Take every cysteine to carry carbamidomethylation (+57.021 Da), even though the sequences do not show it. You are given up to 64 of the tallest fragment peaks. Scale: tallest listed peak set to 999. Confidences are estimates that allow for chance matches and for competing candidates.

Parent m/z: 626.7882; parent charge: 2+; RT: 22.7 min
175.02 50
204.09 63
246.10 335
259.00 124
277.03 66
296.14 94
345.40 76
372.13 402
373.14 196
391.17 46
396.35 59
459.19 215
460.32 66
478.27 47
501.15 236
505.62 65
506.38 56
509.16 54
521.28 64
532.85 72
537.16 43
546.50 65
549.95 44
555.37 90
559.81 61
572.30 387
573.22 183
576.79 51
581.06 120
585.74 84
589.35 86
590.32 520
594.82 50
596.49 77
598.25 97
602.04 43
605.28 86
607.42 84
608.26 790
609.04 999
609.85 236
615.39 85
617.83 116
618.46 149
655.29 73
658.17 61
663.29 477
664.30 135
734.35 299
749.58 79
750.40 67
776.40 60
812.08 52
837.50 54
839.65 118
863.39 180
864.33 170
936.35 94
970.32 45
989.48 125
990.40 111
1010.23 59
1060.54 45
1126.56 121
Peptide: ELM(+15.99)EAGM(+15.99)NVAR - confident
Molecular formula: C49H85N15O19S2; Monoisotopic mass: 1251.5588 Da; Mass error: +2.5 ppm; Explained intensity: 43%; Backbone bonds with an ion: 7 of 10; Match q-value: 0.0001; Species: Cutibacterium granulosum
Fragment assignments: 175.02 [y1]; 246.10 [y2]; 459.19 [y4]; 663.29 [y6]; 734.35 [y7]; 863.39 [y8]; 505.62 [y9++]; 590.32 [b5]; 589.35 [y5-NH3]; 372.13 [b3-H2O]; 501.15 [b4-H2O]; 572.30 [b5-H2O]; 776.40 [b7-H2O]; 989.48 [b9-H2O]; 1060.54 [b10-H2O]; 617.83 [prec-H2O++]; 460.32 [y4 M+1]; 573.22 [b5-H2O M+1]; 664.30 [y6 M+1]

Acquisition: Sample source (organism): Cutibacterium granulosum DSM 20700. The digest was prepared with trypsin. Note that the data were acquired on Orbitrap Fusion Lumos with CID fragmentation. MS2 resolution: low (0.5 m/z tolerance).